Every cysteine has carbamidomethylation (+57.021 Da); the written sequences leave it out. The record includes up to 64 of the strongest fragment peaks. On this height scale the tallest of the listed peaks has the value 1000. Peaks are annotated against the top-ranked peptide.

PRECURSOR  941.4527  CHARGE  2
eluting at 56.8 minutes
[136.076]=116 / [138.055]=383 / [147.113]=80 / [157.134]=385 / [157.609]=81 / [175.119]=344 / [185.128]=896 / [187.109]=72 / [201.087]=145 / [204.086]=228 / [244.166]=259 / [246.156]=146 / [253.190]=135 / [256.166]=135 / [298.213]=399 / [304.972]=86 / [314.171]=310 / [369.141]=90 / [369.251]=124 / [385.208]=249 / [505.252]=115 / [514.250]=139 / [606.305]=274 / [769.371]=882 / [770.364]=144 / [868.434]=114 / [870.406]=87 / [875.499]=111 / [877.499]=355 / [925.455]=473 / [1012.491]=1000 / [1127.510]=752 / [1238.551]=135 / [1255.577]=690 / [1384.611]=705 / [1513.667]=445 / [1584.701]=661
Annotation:
* 175.119 = y1 +R
* 246.156 = y2 +A
* 505.252 = y4 +CV
* 606.305 = y5 +T
* 769.371 = y6 +Y
* 868.434 = y7 +V
* 925.455 = y8 +G
* 1012.491 = y9 +S
* 1127.510 = y10 +D
* 1255.577 = y11 +Q
* 1384.611 = y12 +E
* 1513.667 = y13 +E
* 1584.701 = y14 +A
* 185.128 = b2 +IA
* 298.213 = b3 +I
* 369.251 = b4 +A
* 870.406 = b8
* 1238.551 = y11-NH3
* 157.134 = a2
* 201.087 = AE internal
* 256.166 = AIA internal
* 314.171 = IAE internal
* 385.208 = AIAE internal
* 136.076 = Imm-Y
Candidate peptides:
  IAIAEEQDSGVYTCVAR - 99%
Calculated mass: 1880.8938 Da | Bonds covered: 14 of 16 | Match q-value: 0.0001 | Neutral mass: 1880.891 Da | Residues whose order the peaks leave open: I1-A2, C14-V15

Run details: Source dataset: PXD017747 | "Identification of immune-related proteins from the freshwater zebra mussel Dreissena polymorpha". Origin (species): Dreissena polymorpha. Proteolysis: trypsin. Measured on Q Exactive HF.